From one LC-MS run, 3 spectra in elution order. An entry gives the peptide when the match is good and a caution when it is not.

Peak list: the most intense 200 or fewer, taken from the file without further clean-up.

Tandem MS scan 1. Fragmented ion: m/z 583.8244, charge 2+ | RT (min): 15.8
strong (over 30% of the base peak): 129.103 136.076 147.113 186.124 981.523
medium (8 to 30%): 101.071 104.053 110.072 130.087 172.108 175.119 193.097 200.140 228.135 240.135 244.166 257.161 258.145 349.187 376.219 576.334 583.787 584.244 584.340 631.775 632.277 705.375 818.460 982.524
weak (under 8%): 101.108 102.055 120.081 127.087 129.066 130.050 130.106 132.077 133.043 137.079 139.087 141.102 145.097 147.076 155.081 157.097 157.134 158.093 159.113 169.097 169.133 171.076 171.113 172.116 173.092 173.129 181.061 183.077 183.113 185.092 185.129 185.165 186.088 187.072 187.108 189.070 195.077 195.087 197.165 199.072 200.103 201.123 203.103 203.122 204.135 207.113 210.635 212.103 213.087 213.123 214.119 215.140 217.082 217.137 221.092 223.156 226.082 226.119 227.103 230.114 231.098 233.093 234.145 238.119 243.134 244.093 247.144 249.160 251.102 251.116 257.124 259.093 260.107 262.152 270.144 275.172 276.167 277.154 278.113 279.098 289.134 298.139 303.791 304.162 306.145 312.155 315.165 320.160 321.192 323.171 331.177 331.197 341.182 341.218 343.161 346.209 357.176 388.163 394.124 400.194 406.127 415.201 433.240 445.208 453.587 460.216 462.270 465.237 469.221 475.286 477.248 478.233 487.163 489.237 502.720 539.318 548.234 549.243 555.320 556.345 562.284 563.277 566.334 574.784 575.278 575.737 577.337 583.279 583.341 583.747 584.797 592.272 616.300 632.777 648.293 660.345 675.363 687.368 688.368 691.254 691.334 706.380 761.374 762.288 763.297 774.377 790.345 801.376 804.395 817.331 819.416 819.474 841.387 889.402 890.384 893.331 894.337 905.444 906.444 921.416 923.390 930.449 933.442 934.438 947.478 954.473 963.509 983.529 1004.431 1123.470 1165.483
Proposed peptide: GKYLETVTQK
Assignment confidence: 99%
Other contenders: n/a
Measured neutral mass: 1165.634 Da
Assignments:
* 101.071 = immonium Q
* 101.108 = immonium K
* 102.055 = immonium E
* 129.103 = y_1-18
* 130.087 = y_1-17
* 130.106 = y_1-18+i
* 136.076 = immonium Y
* 137.079 = immonium Y+i
* 147.113 = y_1
* 169.097 = b_2-17
* 186.124 = b_2
* 257.161 = y_2-18
* 258.145 = y_2-17
* 275.172 = y_2
* 321.192 = a_3
* 331.177 = b_3-18
* 349.187 = b_3
* 376.219 = y_3
* 462.270 = b_4
* 475.286 = y_4
* 576.334 = y_5
* 577.337 = y_5+i
* 687.368 = y_6-18
* 705.375 = y_6
* 706.380 = y_6+i
* 818.460 = y_7
* 963.509 = y_8-18
* 981.523 = y_8
* 982.524 = y_8+i
* 983.529 = y_8+2i

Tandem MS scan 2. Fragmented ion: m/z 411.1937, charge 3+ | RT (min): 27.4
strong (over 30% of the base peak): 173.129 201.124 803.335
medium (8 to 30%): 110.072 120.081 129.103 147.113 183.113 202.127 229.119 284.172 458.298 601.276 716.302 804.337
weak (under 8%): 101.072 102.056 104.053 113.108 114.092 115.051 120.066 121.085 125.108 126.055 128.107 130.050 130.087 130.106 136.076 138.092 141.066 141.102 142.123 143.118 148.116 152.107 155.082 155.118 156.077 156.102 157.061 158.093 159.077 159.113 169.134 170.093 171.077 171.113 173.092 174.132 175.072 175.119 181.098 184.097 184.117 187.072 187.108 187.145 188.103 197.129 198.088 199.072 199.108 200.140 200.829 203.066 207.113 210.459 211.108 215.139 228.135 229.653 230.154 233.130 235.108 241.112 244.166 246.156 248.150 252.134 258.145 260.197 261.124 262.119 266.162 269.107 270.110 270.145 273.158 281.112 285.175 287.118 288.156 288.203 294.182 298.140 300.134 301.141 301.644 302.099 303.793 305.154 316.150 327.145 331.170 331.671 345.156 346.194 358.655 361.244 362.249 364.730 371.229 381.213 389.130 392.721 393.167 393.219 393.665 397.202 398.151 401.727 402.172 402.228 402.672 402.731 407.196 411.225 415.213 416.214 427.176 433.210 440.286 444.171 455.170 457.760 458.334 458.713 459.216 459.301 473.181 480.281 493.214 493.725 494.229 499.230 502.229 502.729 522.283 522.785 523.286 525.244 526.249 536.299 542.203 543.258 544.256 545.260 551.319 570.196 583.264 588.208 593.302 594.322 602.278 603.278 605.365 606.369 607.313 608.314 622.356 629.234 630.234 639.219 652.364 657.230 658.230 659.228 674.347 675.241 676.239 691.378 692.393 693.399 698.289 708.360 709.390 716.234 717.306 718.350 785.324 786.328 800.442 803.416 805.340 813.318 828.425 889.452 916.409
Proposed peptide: DLSLSDGEMHK
Assignment confidence: 75%
Other contenders: n/a
Measured neutral mass: 1230.559 Da
Assignments:
* 102.056 = immonium E
* 104.053 = immonium M
* 110.072 = immonium H
* 129.103 = y_1-18
* 130.087 = y_1-17
* 130.106 = y_1-18+i
* 147.113 = y_1
* 148.116 = y_1+i
* 159.077 = internal-GE-28
* 175.072 = internal-SD-28
* 187.072 = internal-GE
* 201.124 = a_2
* 202.127 = a_2+i
* 203.066 = internal-SD
* 211.108 = b_2-18
* 229.119 = b_2
* 241.112 = internal-MH-28
* 266.162 = y_2-18
* 269.107 = internal-MH
* 270.110 = internal-MH+i
* 284.172 = y_2
* 285.175 = y_2+i
* 288.156 = a_3
* 298.140 = b_3-18
* 301.141 = y_5^2
* 301.644 = y_5^2+i
* 302.099 = internal-DGE
* 316.150 = b_3
* 358.655 = y_6^2
* 389.130 = internal-SDGE
* 393.167 = y_7-18^2
* 393.665 = y_7-18^2+i
* 397.202 = y_3-18
* 398.151 = internal-EMH
* 402.172 = y_7^2
* 402.672 = y_7^2+i
* 415.213 = y_3
* 416.214 = y_3+i
* 455.170 = internal-GEMH
* 458.713 = y_8^2
* 459.216 = y_8^2+i
* 502.229 = y_9^2
* 502.729 = y_9^2+i
* 544.256 = y_4
* 545.260 = y_4+i
* 583.264 = y_5-18
* 601.276 = y_5
* 602.278 = y_5+i
* 603.278 = y_5+2i
* 698.289 = y_6-18
* 716.302 = y_6
* 717.306 = y_6+i
* 785.324 = y_7-18
* 786.328 = y_7-18+i
* 803.335 = y_7
* 804.337 = y_7+i
* 805.340 = y_7+2i

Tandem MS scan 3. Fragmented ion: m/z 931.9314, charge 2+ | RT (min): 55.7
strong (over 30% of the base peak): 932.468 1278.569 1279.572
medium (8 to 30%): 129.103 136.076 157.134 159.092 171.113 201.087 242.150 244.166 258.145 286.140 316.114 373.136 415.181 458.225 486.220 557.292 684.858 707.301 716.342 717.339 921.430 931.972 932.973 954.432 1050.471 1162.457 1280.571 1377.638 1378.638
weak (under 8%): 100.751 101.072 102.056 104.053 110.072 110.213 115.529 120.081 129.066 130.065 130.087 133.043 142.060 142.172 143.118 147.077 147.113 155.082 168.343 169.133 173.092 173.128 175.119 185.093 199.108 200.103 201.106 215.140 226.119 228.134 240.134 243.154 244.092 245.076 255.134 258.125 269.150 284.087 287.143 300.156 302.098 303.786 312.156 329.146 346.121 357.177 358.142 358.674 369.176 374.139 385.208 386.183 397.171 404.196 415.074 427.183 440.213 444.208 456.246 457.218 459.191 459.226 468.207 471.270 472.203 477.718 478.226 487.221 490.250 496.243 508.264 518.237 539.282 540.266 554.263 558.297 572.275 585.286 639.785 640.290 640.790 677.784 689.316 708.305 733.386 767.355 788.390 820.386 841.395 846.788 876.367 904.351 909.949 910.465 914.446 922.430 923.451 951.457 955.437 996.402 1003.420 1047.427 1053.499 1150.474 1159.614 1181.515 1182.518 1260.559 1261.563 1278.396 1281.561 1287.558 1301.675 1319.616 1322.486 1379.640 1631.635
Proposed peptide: AEDGIVPMETVGC(+71.04)DVEK
Assignment confidence: 70%
Other contenders: n/a
Measured neutral mass: 1861.848 Da
Assignments:
* 102.056 = immonium E
* 104.053 = immonium M
* 129.103 = y_1-18
* 130.087 = y_1-17
* 147.113 = y_1
* 173.092 = a_2
* 201.087 = b_2
* 258.145 = y_2-18
* 284.087 = internal-EDG-18
* 286.140 = internal-DGI
* 287.143 = internal-DGI+i
* 302.098 = internal-EDG
* 316.114 = b_3
* 358.142 = internal-PME
* 373.136 = b_4
* 374.139 = b_4+i
* 385.208 = internal-DGIV
* 415.181 = internal-EDGI
* 458.225 = a_5
* 459.191 = internal-PMET
* 459.226 = a_5+i
* 468.207 = b_5-18
* 486.220 = b_5
* 487.221 = b_5+i
* 490.250 = y_4
* 557.292 = a_6
* 558.297 = a_6+i
* 585.286 = b_6
* 639.785 = y_11^2
* 640.290 = y_11^2+i
* 640.790 = y_11^2+2i
* 689.316 = y_12^2
* 820.386 = y_7
* 921.430 = y_8
* 922.430 = y_8+i
* 1050.471 = y_9
* 1181.515 = y_10
* 1182.518 = y_10+i
* 1260.559 = y_11-18
* 1261.563 = y_11-18+i
* 1278.569 = y_11
* 1279.572 = y_11+i
* 1280.571 = y_11+2i
* 1377.638 = y_12
* 1378.638 = y_12+i
* 1379.640 = y_12+2i

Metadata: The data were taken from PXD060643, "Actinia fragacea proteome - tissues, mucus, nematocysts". The sample under study is from Actinia fragacea. Sample conditions: extract: SDT buffer protein extract, trypsin digest. Proteolysis: trypsin. Spectra were acquired by HCD fragmentation; the instrument was Q Exactive HF.